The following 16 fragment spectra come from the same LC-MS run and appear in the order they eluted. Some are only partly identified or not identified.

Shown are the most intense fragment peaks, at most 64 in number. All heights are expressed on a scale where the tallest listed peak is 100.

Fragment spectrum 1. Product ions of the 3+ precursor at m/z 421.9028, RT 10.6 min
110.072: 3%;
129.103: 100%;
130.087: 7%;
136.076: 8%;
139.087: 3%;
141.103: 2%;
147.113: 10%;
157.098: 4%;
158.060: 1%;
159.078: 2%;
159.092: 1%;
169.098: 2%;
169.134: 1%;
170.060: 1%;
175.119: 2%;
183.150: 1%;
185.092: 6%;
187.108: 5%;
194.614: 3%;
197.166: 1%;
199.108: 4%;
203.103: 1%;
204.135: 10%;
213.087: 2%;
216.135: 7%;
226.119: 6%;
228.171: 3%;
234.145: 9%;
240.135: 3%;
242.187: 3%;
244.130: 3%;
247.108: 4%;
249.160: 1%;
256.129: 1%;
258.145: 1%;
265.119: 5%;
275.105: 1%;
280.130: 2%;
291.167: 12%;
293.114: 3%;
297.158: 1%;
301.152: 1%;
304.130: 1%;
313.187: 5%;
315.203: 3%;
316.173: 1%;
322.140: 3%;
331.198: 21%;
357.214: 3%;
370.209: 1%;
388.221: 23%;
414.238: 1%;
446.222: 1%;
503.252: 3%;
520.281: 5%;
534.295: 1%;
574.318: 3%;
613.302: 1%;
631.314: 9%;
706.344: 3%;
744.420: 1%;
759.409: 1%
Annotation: y_1-H2O at 129.103, y_1-NH3 at 130.087, imm. Y at 136.076, y_1 at 147.113, y_3-H2O^2 at 157.098, y_2-H2O at 216.135, b_2 at 228.171, y_2 at 234.145, y_3-H2O at 313.187, y_5^2 at 316.173, y_3 at 331.198, b_3 at 357.214, internal-LKD[+57.0215] at 414.238, y_4 at 503.252, b_4 at 520.281, internal-KEYL at 534.295, y_6 at 744.420
Candidate peptides:
* VKEYLKD[+57.0215]PSK | 30%
* VKEYLK[+57.0215]DPSK | 30%
* none of these | 40%

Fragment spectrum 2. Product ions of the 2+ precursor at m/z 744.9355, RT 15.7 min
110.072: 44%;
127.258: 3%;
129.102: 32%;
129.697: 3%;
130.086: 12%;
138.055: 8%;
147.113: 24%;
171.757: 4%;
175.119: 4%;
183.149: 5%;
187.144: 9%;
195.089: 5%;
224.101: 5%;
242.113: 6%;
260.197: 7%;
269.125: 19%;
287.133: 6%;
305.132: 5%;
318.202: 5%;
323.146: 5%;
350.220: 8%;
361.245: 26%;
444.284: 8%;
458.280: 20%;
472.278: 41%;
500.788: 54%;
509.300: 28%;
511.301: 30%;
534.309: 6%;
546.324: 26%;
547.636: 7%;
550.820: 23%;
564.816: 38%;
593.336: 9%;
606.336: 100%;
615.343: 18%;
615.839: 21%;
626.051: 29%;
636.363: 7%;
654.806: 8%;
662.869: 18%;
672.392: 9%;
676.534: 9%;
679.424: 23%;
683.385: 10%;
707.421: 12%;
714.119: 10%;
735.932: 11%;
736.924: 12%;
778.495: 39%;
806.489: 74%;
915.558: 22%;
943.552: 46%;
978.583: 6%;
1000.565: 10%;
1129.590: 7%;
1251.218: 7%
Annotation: imm. H at 110.072, y_1-H2O at 129.102, y_1-NH3 at 130.086, y_1 at 147.113, internal-HG at 195.089, b_3-H2O at 224.101, b_3 at 242.113, y_2 at 260.197, internal-GQT-H2O at 269.125, internal-GQT at 287.133, internal-HGQ at 323.146, y_3 at 361.245, b_9^2 at 472.278, b_10^2 at 500.788, b_5 at 511.301, y_5 at 546.324, b_11^2 at 564.816, b_12-H2O^2 at 606.336, b_12^2 at 615.343, b_13-H2O^2 at 662.869, a_7 at 679.424, y_6 at 683.385, b_7 at 707.421, prec-H2O^2 at 735.932, a_8 at 778.495, b_8 at 806.489, a_9 at 915.558, b_9 at 943.552, y_9 at 978.583, b_10 at 1000.565
Candidate peptides:
* SGPLRPVVHGQTLK | 99%
PTMs: none; Chemical formula: C66H113N21O18; Monoisotopic mass: 1487.8572 Da; Intensity explained: 74%

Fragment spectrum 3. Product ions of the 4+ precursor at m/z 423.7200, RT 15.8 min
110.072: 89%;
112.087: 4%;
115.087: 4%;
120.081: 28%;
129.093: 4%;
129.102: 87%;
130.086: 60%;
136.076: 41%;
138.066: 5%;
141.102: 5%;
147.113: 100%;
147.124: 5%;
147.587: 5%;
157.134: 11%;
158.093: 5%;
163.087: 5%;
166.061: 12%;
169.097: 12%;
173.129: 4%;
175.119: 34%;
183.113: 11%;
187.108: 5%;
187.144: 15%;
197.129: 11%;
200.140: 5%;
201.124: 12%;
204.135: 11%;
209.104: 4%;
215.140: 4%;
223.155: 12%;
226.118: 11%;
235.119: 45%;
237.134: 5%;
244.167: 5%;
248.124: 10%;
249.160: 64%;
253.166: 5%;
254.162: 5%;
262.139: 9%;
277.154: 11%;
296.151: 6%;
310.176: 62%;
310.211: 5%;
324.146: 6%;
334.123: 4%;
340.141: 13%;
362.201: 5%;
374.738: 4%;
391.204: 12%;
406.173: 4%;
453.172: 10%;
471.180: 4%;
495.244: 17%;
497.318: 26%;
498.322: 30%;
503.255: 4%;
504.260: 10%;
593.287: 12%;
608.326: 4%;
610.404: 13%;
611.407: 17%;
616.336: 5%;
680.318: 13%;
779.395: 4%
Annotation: imm. H at 110.072, imm. R-NH3 at 112.087, imm. F at 120.081, b_2^2 at 147.587, y_1-NH3 at 158.093, y_1 at 175.119, b_4^2 at 248.124, b_5-NH3^2 at 296.151, b_4 at 495.244, y_4 at 593.287, b_5 at 608.326, y_5 at 680.318, y_6 at 779.395
Candidate peptides:
* RHSNIPAHVSPC[+71.0371]FR | 65%
* none of these | 35%

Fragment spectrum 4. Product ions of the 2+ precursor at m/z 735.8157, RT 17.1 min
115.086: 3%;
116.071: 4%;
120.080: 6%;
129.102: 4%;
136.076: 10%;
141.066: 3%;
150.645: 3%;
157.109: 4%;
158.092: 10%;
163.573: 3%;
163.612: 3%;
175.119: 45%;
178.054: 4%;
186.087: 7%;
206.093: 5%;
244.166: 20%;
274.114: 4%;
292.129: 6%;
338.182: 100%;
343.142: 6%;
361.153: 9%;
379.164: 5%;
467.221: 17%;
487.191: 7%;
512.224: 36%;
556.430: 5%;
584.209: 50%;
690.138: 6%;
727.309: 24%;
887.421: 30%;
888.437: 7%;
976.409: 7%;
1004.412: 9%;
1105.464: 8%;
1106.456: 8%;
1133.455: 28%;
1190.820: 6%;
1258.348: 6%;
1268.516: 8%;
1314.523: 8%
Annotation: imm. F at 120.080, imm. Y at 136.076, y_1-H2O at 157.109, a_2 at 158.092, y_1 at 175.119, b_2 at 186.087, y_2 at 338.182, y_3 at 467.221, b_5 at 584.209, prec-NH3^2 at 727.309, y_6 at 887.421, a_8 at 976.409, b_8 at 1004.412, a_9 at 1105.464, b_9 at 1133.455, y_9-NH3 at 1268.516
Candidate peptides:
* ANFNDKYEEYR with a sodium ion in place of a proton (+21.982 Da); the site is not settled | 90%

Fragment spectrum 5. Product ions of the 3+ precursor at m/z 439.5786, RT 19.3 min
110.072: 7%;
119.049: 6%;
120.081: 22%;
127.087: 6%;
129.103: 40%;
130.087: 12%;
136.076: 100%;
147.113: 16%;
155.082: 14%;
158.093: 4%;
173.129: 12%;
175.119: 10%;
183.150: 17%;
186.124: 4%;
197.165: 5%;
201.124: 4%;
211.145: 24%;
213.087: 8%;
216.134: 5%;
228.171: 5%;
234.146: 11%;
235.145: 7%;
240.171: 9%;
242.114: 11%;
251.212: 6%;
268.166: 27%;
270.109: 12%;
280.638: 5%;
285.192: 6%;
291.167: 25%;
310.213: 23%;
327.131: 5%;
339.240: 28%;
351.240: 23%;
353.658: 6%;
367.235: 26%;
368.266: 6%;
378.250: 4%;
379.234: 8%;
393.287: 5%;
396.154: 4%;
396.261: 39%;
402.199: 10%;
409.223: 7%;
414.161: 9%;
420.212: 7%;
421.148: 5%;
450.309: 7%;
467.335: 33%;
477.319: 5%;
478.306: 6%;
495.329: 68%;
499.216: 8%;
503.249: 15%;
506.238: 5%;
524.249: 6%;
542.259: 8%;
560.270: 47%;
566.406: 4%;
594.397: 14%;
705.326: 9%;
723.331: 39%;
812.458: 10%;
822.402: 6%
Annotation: internal-GP-CO at 127.087, y_1-H2O at 129.103, y_1-NH3 at 130.087, imm. Y at 136.076, y_1 at 147.113, internal-GP at 155.082, internal-PL-CO at 183.150, b_2 at 186.124, internal-PL at 211.145, internal-T[-18.0106]E at 213.087, y_2-H2O at 216.134, y_2 at 234.146, internal-GPL at 268.166, internal-GT[-18.0106]E at 270.109, y_6^2 at 280.638, y_3 at 291.167, internal-PLV at 310.213, internal-GT[-18.0106]EG at 327.131, y_7-NH3^2 at 353.658, internal-GPLV at 367.235, a_4 at 368.266, b_4-H2O at 378.250, b_7^2 at 379.234, b_4 at 396.261, y_4-H2O at 402.199, y_4 at 420.212, a_5 at 467.335, b_5-H2O at 477.319, b_5-NH3 at 478.306, b_5 at 495.329, y_5 at 503.249, y_6-H2O at 542.259, y_6 at 560.270, a_6 at 566.406, b_6 at 594.397, y_7-H2O at 705.326, y_7 at 723.331, y_8 at 822.402
Candidate peptides:
* KGPLVVYGT[-18.0106]EGSK | 80%
* KGPLVVYGTE[-18.0106]GSK | 5%

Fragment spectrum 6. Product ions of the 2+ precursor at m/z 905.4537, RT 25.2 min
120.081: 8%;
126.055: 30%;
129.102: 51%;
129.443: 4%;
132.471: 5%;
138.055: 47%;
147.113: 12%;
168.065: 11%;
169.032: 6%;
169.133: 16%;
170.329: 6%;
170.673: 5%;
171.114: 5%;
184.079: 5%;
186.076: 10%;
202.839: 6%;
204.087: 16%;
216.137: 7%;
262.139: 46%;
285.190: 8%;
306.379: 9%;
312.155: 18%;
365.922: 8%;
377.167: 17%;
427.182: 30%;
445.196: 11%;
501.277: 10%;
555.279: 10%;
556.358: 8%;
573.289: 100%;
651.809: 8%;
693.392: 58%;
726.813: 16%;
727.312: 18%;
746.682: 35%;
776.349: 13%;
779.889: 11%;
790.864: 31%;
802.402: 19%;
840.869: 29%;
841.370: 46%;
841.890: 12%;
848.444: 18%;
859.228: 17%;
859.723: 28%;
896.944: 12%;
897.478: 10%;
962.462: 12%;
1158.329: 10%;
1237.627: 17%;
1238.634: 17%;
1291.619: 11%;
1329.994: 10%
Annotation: imm. F at 120.081, y_1-H2O at 129.102, y_1 at 147.113, y_2 at 262.139, b_3 at 285.190, internal-PVD at 312.155, y_3 at 377.167, internal-PVDD at 427.182, b_5-H2O at 501.277, y_5-H2O at 555.279, y_5 at 573.289, b_8 at 848.444, prec-NH3^2 at 896.944, y_8 at 962.462, b_11 at 1237.627, b_11 M+1 at 1238.634, y_11 at 1291.619
Candidate peptides:
* KGVSFTIDC[+57.0215]SK[+14.0157]PVDDK | 40%
* none of these | 60%

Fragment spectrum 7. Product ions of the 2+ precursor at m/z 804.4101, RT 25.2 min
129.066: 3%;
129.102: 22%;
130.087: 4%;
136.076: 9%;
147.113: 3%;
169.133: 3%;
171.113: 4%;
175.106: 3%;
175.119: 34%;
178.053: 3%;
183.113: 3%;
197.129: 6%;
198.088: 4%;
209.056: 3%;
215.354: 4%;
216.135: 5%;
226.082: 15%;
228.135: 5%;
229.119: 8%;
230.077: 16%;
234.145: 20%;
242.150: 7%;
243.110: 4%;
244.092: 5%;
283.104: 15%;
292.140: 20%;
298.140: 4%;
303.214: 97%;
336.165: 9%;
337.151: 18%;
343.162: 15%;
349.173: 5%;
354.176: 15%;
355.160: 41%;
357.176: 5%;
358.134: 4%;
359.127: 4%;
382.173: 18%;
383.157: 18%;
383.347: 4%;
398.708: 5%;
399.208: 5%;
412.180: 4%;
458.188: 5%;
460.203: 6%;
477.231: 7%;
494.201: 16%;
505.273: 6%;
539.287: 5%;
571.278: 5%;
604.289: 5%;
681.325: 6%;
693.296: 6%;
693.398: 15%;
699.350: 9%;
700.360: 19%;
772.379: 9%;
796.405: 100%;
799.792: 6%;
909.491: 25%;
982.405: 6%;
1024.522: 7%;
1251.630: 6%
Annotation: b_2 at 129.066, y_1 at 175.119, internal-GGL at 228.135, internal-DGG at 230.077, b_3 at 242.150, y_2 at 303.214, internal-LDGG at 343.162, b_4 at 357.176, internal-PH[+57.0215]SD at 494.201, y_4 at 505.273, b_8-H2O at 681.325, y_5 at 699.350, y_6 at 796.405, y_7 at 909.491, y_8 at 1024.522, y_11 at 1251.630
Candidate peptides:
* GALDGGLDIPH[+57.0215]SDKR | 70%
* none of these | 30%

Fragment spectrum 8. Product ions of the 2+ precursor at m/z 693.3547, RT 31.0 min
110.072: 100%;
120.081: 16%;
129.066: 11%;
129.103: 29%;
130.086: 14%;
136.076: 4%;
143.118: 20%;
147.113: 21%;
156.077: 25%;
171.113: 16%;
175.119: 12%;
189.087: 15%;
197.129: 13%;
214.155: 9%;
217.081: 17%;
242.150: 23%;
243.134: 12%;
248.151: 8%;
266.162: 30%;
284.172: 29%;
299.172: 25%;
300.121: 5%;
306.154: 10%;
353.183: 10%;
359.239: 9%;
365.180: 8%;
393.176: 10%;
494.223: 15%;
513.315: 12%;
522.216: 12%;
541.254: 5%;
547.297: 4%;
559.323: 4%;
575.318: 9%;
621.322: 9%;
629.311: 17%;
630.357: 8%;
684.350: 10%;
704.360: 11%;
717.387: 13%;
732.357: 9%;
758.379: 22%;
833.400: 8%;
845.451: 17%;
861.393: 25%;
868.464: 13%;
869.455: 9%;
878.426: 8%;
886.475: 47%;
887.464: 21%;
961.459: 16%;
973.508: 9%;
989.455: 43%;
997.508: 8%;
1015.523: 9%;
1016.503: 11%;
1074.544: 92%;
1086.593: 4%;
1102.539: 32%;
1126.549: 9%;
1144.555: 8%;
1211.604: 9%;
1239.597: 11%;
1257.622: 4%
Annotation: imm. H at 110.072, b_2 at 129.066, y_1-H2O at 129.103, y_1-NH3 at 130.086, y_1 at 147.113, a_3 at 214.155, b_3 at 242.150, y_2-H2O at 266.162, y_2 at 284.172, b_4-H2O at 353.183, a_5 at 494.223, b_5 at 522.216, prec-H2O^2 at 684.350, a_7 at 704.360, b_7 at 732.357, a_8 at 833.400, b_8 at 861.393, a_9 at 961.459, b_9 at 989.455, y_8-H2O at 997.508, y_8 at 1015.523, a_10 at 1074.544, b_10 at 1102.539, y_9-H2O at 1126.549, y_9 at 1144.555, a_11 at 1211.604, b_11 at 1239.597
Candidate peptides:
* AGLEEPLEQIHK with a sodium ion in place of a proton (+21.982 Da); the site is not settled | 90%

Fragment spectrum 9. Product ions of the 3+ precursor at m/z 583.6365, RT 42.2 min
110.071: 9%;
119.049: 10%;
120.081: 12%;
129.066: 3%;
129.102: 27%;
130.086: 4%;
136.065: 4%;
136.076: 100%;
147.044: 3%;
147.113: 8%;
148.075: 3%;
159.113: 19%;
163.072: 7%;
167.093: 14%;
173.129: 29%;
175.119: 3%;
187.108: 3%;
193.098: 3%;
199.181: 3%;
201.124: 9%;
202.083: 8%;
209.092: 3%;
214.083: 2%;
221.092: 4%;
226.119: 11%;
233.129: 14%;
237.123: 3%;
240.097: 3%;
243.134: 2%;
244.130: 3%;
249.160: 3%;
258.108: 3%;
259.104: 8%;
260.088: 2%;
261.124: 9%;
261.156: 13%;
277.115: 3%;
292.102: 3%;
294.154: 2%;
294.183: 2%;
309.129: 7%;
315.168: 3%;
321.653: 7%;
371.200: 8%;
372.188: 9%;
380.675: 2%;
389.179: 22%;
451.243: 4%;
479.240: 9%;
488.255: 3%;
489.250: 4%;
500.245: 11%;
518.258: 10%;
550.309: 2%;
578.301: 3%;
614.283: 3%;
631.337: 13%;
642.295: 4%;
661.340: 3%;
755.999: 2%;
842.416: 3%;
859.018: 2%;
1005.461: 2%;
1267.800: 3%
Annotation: imm. H at 110.071, y_1-H2O at 129.102, y_1-NH3 at 130.086, imm. Y at 136.076, y_1 at 147.113, a_2 at 193.098, b_2 at 221.092, y_2-NH3 at 244.130, y_2 at 261.156, b_5^2 at 321.653, y_3-H2O at 371.200, y_3-NH3 at 372.188, y_4-H2O at 500.245, y_4 at 518.258, y_5 at 631.337, b_5 at 642.295, b_7 at 842.416
Candidate peptides:
* YGLNH[+57.0215]VTYLIEQNK | 50%
* [+57.0215]-YGLNHVTYLIEQNK | 20%
* none of these | 30%

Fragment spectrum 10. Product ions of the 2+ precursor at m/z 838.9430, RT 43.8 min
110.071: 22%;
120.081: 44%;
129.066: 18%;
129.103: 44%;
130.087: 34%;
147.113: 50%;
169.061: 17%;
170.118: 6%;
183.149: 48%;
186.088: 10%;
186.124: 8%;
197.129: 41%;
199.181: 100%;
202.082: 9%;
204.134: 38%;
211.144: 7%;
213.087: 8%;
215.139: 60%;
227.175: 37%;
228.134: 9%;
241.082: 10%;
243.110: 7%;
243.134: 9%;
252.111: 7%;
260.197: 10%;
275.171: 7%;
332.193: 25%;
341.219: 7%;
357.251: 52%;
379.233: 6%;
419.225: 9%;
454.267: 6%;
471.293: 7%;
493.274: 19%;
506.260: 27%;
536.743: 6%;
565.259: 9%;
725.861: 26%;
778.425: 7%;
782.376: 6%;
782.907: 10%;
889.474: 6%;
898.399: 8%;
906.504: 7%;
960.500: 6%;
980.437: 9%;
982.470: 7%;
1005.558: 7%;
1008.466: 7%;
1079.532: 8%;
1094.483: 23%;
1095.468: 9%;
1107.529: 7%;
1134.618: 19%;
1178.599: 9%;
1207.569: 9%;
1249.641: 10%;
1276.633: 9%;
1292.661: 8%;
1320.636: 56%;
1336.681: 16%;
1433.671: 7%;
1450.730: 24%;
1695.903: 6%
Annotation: -
Candidate peptides: unknown

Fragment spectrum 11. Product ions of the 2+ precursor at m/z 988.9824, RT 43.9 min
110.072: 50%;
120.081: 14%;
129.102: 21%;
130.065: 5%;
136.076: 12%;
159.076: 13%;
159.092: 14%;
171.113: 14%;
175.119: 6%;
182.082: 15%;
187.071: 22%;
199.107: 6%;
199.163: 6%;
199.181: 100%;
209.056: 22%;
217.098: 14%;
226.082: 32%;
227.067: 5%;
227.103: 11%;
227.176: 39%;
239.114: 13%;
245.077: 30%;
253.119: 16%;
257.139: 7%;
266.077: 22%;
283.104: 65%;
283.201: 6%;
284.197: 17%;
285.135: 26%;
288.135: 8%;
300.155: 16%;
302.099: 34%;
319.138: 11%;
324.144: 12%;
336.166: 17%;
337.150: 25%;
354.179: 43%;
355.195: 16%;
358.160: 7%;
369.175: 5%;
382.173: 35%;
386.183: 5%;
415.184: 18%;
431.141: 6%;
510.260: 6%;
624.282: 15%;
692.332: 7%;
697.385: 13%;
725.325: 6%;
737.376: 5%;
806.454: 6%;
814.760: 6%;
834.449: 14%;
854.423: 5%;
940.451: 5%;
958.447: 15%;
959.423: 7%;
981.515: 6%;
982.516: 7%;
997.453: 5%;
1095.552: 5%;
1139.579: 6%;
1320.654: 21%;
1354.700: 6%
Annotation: imm. H at 110.072, imm. F at 120.081, imm. Y at 136.076, y_1 at 182.082, a_2 at 199.181, b_2 at 227.176, y_2 at 253.119, b_3 at 284.197, internal-LGE at 300.155, internal-GED at 302.099, internal-PEK at 355.195, internal-THF at 386.183, internal-LGED at 415.184, internal-GEDE at 431.141, b_5-H2O at 510.260, y_5 at 624.282, internal-PEKLQT at 697.385, y_6 at 725.325, b_15-NH3^2 at 854.423, y_11 at 1320.654
Candidate peptides:
* LLGEDEPEKLQTHFSAY | 75%
* none of these | 25%

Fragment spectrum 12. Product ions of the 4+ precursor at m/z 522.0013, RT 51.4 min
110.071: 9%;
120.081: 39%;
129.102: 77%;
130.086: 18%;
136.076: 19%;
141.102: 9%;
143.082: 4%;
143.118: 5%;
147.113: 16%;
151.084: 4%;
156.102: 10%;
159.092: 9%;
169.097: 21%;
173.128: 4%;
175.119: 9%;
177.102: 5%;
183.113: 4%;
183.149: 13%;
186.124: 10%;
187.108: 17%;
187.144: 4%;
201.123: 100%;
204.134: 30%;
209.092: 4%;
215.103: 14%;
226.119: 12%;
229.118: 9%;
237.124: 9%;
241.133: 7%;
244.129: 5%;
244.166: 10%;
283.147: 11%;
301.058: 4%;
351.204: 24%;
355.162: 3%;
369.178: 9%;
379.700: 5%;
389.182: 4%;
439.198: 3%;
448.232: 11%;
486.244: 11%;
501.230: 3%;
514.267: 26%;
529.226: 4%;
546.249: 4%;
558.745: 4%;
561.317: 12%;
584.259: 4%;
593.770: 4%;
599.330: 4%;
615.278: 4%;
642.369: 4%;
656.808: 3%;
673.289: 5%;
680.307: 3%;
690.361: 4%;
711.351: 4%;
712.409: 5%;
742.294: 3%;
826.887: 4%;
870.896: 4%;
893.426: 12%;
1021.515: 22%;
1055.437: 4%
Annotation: imm. F at 120.081, y_1-H2O at 129.102, y_1-NH3 at 130.086, imm. Y at 136.076, y_1 at 147.113, y_2-H2O at 186.124, a_2 at 187.108, y_2 at 204.134, b_2 at 215.103, internal-SGV-H2O at 226.119, internal-SGV at 244.129, y_3 at 351.204, y_4 at 514.267, y_8^2 at 529.226, y_9-H2O^2 at 584.259, y_5 at 642.369, y_14-H2O^2 at 826.887, y_15-NH3^2 at 870.896
Candidate peptides:
* VDISGVTLDKFDDKYFGK plus a calcium ion in place of two protons (+37.947 Da), site not determined | 40%
* none of these | 60%

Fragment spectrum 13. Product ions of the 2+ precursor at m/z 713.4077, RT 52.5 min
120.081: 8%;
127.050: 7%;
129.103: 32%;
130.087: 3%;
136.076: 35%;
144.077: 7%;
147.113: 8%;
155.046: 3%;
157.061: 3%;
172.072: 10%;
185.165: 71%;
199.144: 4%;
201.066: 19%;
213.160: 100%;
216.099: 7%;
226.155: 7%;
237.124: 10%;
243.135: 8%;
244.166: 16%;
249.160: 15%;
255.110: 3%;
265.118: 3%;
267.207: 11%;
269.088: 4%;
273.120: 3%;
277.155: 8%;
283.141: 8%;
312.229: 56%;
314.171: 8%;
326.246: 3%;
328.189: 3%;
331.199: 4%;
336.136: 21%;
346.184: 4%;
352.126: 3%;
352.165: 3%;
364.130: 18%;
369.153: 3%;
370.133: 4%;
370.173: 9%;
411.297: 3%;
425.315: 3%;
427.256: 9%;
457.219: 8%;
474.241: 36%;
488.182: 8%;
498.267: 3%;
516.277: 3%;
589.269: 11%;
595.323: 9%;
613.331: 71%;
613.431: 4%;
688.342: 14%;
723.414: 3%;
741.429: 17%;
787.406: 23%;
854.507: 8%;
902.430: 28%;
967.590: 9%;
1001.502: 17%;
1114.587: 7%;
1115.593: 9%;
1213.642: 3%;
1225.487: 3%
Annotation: -
Candidate peptides: unidentified

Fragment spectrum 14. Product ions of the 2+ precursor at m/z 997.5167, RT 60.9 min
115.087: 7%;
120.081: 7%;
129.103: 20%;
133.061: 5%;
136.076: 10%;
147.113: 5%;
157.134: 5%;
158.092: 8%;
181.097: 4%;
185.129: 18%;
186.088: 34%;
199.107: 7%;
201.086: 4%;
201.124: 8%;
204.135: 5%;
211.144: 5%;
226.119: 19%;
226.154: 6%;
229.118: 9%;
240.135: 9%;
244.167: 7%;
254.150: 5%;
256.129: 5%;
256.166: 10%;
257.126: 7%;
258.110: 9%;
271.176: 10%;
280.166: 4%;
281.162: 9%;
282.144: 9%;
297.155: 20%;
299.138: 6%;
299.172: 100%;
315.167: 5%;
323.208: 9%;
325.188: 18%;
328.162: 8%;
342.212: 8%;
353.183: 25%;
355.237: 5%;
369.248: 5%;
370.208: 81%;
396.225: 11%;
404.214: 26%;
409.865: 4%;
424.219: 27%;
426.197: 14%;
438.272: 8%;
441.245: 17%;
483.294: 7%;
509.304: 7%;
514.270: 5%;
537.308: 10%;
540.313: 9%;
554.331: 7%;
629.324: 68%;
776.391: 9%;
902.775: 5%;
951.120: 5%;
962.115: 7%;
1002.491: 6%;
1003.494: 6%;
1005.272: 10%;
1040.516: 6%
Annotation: imm. F at 120.081, y_1-H2O at 129.103, imm. Y at 136.076, y_1 at 147.113, internal-AL-CO at 157.134, a_2 at 158.092, internal-AL at 185.129, b_2 at 186.088, internal-PQ at 226.119, internal-ALA at 256.166, internal-AE[+57.0215] at 258.110, a_3 at 271.176, b_3-H2O at 281.162, b_3-NH3 at 282.144, internal-PQA at 297.155, b_3 at 299.172, y_2-H2O at 315.167, a_4 at 342.212, b_4-NH3 at 353.183, internal-AIAV at 355.237, internal-ALAI at 369.248, b_4 at 370.208, y_3 at 404.214, b_5 at 483.294, b_6-NH3 at 537.308, b_6 at 554.331, y_5 at 629.324, y_6 at 776.391, y_8 at 1040.516
Candidate peptides:
* NALAIAVATEYTFPQAE[+57.0215]K | 75%
* none of these | 25%

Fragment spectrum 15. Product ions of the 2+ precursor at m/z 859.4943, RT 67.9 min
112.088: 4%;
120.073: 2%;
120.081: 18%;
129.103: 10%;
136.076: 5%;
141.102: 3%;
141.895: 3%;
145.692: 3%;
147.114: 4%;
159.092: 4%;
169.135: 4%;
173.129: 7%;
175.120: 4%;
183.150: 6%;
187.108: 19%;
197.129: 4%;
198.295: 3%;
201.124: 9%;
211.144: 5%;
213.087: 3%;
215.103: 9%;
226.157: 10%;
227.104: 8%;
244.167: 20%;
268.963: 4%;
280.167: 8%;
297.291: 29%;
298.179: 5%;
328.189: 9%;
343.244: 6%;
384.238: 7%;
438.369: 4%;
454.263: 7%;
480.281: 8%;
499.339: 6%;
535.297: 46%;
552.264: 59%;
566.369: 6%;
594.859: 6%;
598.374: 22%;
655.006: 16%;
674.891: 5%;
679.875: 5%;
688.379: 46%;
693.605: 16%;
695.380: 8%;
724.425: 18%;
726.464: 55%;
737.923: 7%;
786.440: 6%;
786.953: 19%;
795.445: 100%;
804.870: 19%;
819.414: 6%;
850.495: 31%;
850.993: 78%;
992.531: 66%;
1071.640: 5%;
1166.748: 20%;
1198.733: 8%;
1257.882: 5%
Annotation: imm. R-NH3 at 112.088, y_1-H2O at 129.103, y_1 at 147.114, internal-VP-CO at 169.135, a_2 at 173.129, internal-VP at 197.129, b_2 at 201.124, y_2-H2O at 226.157, y_2 at 244.167, internal-VID at 328.189, internal-INR at 384.238, y_4 at 499.339, b_5 at 552.264, b_12-NH3^2 at 679.875, b_12^2 at 688.379, y_6 at 726.464, b_13^2 at 737.923, b_14^2 at 786.440, prec-H2O^2 at 850.495, prec-NH3^2 at 850.993, b_9 at 992.531, y_10 at 1166.748
Candidate peptides:
* LSLTDIVIDINRVPK, carrying a sodium ion in place of a proton (+21.982 Da) at an undetermined site | 90%

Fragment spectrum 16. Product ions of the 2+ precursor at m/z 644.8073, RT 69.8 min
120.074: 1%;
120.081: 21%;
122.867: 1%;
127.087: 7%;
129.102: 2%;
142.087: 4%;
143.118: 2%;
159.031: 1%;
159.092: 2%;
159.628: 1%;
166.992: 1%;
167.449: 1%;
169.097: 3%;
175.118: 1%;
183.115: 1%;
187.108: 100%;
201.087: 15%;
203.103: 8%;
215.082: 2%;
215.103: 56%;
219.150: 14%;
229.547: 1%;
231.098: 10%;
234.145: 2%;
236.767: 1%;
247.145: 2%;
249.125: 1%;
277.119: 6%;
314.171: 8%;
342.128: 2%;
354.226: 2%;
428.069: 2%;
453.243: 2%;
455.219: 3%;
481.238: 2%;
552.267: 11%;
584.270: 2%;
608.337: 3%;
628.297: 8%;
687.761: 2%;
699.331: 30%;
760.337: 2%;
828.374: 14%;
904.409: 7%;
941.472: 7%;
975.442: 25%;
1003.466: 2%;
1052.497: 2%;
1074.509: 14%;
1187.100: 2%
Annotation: imm. F at 120.081, a_2 at 187.108, b_2 at 215.103, internal-VF-CO at 219.150, internal-VF at 247.145, internal-FE-CO at 249.125, internal-FE at 277.119, b_3 at 314.171, y_3 at 342.128, y_5 at 552.267, y_6 at 699.331, y_7 at 828.374, y_8 at 975.442, y_9 at 1074.509
Candidate peptides:
* DVVFEFPITEA with a sodium ion in place of a proton (+21.982 Da); the site is not settled | 90%
Protein: Small ribosomal subunit protein eS7z (RPS7A, Q9C514); Organism: Arabidopsis thaliana

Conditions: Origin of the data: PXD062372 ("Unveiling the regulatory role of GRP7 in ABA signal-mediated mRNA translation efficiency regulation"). Sample origin: Arabidopsis thaliana. The study examines how abscisic acid signalling regulates mRNA translation efficiency in Arabidopsis through the RNA-binding proteins GRP7 and GRP8. In this proteomics part, FLAG-tagged ribosomal protein eL18 was immunoprecipitated from transgenic seedlings to identify ribosome-associated proteins, with wild-type Col-0 seedlings as the negative control. Anti-FLAG immunoprecipitation from three-day-old seedlings; elution in SDS buffer, Coomassie gel, in-gel DTT reduction, iodoacetamide alkylation, trypsin digestion, acetonitrile peptide extraction; nanoLC-MS/MS on Q Exactive. Sample conditions: material: seedlings, 3 days old; strain: Col-0; genotype: pACTIN2::FLAG-eL18y transgenic; extract: anti-FLAG immunoprecipitate; method: in-gel digest, nanoLC-MS/MS Q Exactive. Enzyme: trypsin. Fragmentation used: HCD.